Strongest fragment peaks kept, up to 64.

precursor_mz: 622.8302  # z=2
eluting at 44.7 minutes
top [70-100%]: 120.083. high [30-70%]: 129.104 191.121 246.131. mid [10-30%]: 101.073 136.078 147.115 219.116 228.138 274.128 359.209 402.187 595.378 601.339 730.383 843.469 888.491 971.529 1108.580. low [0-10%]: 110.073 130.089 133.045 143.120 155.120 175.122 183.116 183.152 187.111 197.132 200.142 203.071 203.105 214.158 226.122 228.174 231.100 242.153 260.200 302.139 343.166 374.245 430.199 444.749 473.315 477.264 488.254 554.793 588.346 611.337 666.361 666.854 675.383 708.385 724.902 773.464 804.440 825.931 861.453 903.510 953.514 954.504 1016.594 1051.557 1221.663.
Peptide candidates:
#1 C(cam)IQIEIEPSR: 99%
Modifications: carbamidomethylation on C1; Formula: C52H89N15O18S; Calculated mass: 1243.6231 Da; Precursor mass error: +18.3 ppm; Bond coverage: 7 of 9; Observed mass: 1243.646 Da; Residues whose order the peaks leave open: C1-I2, P8-S9
Peaks accounted for:
mz,ion
101.073,Imm-Q
133.045,a1
175.122,y1
246.131,a2
274.128,b2
359.209,y3
402.187,b3
477.264,y8-H2O++
488.254,y4
601.339,y5
730.383,y6
843.469,y7
953.514,y8-H2O
954.504,y8-NH3
971.529,y8

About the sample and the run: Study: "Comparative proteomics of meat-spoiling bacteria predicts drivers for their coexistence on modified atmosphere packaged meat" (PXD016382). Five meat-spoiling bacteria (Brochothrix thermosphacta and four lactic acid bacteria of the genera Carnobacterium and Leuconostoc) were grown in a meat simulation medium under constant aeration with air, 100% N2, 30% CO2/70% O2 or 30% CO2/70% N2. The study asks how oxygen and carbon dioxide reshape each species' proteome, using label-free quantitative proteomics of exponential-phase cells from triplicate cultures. Protease used: trypsin. The measurements used Q Exactive HF-X as the mass spectrometer and HCD for fragmentation.